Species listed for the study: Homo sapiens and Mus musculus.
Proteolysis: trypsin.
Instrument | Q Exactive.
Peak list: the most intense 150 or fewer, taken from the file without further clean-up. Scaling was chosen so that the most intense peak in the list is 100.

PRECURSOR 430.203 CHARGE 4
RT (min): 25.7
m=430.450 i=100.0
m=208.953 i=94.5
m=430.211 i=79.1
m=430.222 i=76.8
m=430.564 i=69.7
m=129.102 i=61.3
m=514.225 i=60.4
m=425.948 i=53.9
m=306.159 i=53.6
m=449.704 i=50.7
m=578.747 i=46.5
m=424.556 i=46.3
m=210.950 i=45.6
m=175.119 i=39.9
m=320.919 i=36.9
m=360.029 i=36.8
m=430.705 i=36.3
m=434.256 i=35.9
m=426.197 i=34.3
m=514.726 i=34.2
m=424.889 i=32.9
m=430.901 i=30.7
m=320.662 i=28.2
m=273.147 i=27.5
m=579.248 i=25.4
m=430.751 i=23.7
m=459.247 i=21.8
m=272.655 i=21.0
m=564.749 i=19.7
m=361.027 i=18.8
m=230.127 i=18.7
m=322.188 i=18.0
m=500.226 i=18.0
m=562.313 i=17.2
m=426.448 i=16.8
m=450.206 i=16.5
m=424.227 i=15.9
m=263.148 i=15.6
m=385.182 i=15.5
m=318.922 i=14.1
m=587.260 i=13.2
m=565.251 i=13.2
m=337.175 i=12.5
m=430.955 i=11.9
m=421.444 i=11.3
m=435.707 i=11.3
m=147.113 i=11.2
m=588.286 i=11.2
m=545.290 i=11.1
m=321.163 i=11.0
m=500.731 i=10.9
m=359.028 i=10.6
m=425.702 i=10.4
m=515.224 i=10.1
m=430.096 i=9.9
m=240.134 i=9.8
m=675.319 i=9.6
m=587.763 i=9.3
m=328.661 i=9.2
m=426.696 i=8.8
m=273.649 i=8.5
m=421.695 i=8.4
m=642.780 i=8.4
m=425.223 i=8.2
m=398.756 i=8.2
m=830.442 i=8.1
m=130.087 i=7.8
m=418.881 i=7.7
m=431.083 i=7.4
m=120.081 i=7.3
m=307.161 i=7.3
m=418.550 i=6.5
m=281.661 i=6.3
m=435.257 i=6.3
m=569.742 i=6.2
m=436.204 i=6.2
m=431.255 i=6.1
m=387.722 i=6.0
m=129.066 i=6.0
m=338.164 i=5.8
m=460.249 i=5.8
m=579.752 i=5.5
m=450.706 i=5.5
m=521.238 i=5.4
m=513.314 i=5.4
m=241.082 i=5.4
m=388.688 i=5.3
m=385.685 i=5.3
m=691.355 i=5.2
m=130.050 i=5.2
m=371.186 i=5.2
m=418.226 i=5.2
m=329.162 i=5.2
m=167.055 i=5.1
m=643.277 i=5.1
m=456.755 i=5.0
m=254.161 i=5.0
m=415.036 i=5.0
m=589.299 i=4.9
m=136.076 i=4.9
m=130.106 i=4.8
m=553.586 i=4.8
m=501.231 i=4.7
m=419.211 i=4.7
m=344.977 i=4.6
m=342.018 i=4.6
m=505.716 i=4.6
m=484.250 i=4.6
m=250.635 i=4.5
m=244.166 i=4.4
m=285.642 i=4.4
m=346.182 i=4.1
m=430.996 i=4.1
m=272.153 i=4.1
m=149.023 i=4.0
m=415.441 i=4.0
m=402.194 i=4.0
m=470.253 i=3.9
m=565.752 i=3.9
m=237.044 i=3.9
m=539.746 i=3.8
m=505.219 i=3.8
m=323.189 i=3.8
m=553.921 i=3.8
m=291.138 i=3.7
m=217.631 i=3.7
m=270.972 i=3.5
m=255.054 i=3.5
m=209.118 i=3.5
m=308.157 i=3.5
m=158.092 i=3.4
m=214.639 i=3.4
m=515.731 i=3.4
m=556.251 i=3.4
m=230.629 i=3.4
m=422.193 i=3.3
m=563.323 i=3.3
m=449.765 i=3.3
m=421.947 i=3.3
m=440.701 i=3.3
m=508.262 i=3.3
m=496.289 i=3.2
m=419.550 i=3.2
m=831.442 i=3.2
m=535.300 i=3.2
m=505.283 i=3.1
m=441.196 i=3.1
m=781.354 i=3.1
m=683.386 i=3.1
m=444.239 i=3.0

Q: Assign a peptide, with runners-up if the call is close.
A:
#1 RPRDDEEEEQKMR (99%)

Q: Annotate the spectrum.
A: 175.12 -> y1, 306.16 -> y2, 434.26 -> y3, 217.63 -> y3++, 562.31 -> y4, 281.66 -> y4++, 691.36 -> y5, 346.18 -> y5++, 539.75 -> y8++, 781.35 -> y12++, 521.24 -> y12+++, 254.16 -> b2, 263.15 -> b4++, 320.66 -> b5++, 385.18 -> b6++, 449.70 -> b7++, 514.23 -> b8++, 578.75 -> b9++, 642.78 -> b10++, 158.09 -> y1-NH3, 209.12 -> y3-NH3++, 545.29 -> y4-NH3, 273.15 -> y4-NH3++, 337.18 -> y5-H2O++, 402.19 -> y6-NH3++, 508.26 -> b4-NH3, 440.70 -> b7-H2O++, 441.20 -> b7-NH3++, 505.22 -> b8-H2O++, 505.72 -> b8-NH3++, 569.74 -> b9-H2O++, 425.70 -> prec-H2O++++, 425.95 -> prec-NH3++++, 273.65 -> y4-NH3++ M+1, 307.16 -> y2 M+1, 321.16 -> b5++ M+1, 385.69 -> b6++ M+1, 426.20 -> prec-NH3++++ M+1, 426.45 -> prec-NH3++++ M+2, 426.70 -> prec-NH3++++ M+3, 435.26 -> y3 M+1, 450.21 -> b7++ M+1, 450.71 -> b7++ M+2, 514.73 -> b8++ M+1, 515.22 -> b8++ M+2, 515.73 -> b8++ M+3, 579.25 -> b9++ M+1, 579.75 -> b9++ M+2, 643.28 -> b10++ M+1